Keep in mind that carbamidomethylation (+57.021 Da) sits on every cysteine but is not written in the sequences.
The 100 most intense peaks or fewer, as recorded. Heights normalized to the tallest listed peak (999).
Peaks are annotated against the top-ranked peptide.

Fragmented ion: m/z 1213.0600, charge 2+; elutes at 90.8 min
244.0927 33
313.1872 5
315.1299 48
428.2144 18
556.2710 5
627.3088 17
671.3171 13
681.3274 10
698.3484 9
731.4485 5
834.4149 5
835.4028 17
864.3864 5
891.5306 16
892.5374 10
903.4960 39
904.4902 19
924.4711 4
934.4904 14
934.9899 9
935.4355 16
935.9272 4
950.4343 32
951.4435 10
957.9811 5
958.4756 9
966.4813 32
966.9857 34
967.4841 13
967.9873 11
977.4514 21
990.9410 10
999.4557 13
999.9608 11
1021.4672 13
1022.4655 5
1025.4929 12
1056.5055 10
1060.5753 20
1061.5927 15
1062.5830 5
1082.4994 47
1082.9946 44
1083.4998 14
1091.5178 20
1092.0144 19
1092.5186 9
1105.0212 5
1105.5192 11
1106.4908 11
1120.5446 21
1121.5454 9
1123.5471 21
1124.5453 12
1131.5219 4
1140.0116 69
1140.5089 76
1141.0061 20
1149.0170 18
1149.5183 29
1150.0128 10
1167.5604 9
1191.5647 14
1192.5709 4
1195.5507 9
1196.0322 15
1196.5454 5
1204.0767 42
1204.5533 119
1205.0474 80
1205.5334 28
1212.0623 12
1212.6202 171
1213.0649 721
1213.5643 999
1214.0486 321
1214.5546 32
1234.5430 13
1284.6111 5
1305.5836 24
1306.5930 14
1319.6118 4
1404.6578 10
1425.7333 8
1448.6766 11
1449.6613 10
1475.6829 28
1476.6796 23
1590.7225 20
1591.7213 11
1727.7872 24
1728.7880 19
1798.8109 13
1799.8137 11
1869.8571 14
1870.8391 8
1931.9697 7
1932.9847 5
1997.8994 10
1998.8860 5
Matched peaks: [(977.4514, "y8"), (1106.4908, "y9"), (1234.5430, "y10"), (1305.5836, "y11"), (1404.6578, "y12"), (1475.6829, "y13"), (1590.7225, "y14"), (1727.7872, "y15"), (864.3864, "y15^2"), (1798.8109, "y16"), (1869.8571, "y17"), (935.4355, "y17^2"), (1997.8994, "y18"), (999.4557, "y18^2"), (1091.5178, "y20^2"), (244.0927, "b2"), (315.1299, "b3"), (428.2144, "b4"), (556.2710, "b5"), (627.3088, "b6"), (698.3484, "b7"), (835.4028, "b8"), (950.4343, "b9"), (1021.4672, "b10"), (1120.5446, "b11"), (1191.5647, "b12"), (1319.6118, "b13"), (1448.6766, "b14"), (1082.4994, "b20^2"), (1140.0116, "b21^2"), (990.9410, "y18-17^2"), (681.3274, "b7-17"), (1204.0767, "precursor-18^2"), (1204.5533, "precursor-17^2"), (1213.0649, "precursor^2"), (313.1872, "int. AIQ"), (951.4435, "b9 M+1"), (999.9608, "y18^2 M+1"), (1022.4655, "b10 M+1"), (1082.9946, "b20^2 M+1"), (1083.4998, "b20^2 M+2"), (1092.0144, "y20^2 M+1"), (1092.5186, "y20^2 M+2"), (1121.5454, "b11 M+1"), (1140.5089, "b21^2 M+1"), (1141.0061, "b21^2 M+2"), (1192.5709, "b12 M+1"), (1205.0474, "precursor-17^2 M+1"), (1213.5643, "precursor^2 M+1"), (1306.5930, "y11 M+1"), (1476.6796, "y13 M+1"), (1591.7213, "y14 M+1"), (1728.7880, "y15 M+1"), (1799.8137, "y16 M+1"), (1998.8860, "y18 M+1")]
First choice: NEAIQAAHDAVAQEGQCRVDDK
P(correct): 99%
Close rivals: none found
Mods: only the fixed ones | Formula: C97H157N33O38S | Calculated monoisotopic mass: 2424.1088 Da | Explained intensity: 73% | Taxon: Homo sapiens

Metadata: The sample is from Homo sapiens. The method of fragmentation was HCD.